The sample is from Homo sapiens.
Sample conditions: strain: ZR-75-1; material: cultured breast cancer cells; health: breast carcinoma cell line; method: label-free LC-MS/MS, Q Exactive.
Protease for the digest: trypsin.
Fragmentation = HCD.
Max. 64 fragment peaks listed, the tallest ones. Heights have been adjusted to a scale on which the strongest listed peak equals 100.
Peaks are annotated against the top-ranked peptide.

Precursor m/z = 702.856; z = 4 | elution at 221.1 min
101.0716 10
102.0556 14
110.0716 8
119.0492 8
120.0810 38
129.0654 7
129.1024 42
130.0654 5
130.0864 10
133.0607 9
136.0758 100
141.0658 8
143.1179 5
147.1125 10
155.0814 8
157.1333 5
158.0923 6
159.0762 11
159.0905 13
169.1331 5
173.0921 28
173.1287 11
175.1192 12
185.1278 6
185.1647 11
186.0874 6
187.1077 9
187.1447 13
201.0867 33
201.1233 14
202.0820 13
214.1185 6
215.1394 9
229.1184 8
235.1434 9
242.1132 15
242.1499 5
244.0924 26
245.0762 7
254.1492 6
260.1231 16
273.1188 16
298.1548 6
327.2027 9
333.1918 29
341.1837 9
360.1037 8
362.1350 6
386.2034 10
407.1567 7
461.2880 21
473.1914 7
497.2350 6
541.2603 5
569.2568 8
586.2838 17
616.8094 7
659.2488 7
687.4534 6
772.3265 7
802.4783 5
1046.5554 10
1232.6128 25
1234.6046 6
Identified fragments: 147.1125 [y1 +K], 333.1918 [y2 +W], 461.2880 [y3 +K], 687.4534 [y5 +LI], 802.4783 [y6 +D], 1046.5554 [y8 +DE], 1232.6128 [y10 +GE], 616.8094 [y10++], 201.0867 [b2 +AE], 586.2838 [b6], 129.1024 [y1-H2O], 130.0864 [y1-NH3], 497.2350 [b5-H2O], 569.2568 [b6-NH3], 173.0921 [a2], 242.1132 [internal-TGT-H2O], 260.1231 [internal-TGT], 273.1188 [internal-SNA], 360.1037 [internal-DED], 386.2034 [internal-ISNA], 407.1567 [internal-DQY], 101.0716 [immonium Q], 102.0556 [immonium E], 136.0758 [immonium Y], 159.0905 [immonium W]
Best candidate: AEISNAIDQYVTGTIGEDEDLIKWK, good, 90%
Bonds covered: 9 of 24; Precursor neutral mass: 2807.395 Da; Order taken from the database: A1-E2, I3-A6, I7-I15, G16-E17, D18-E19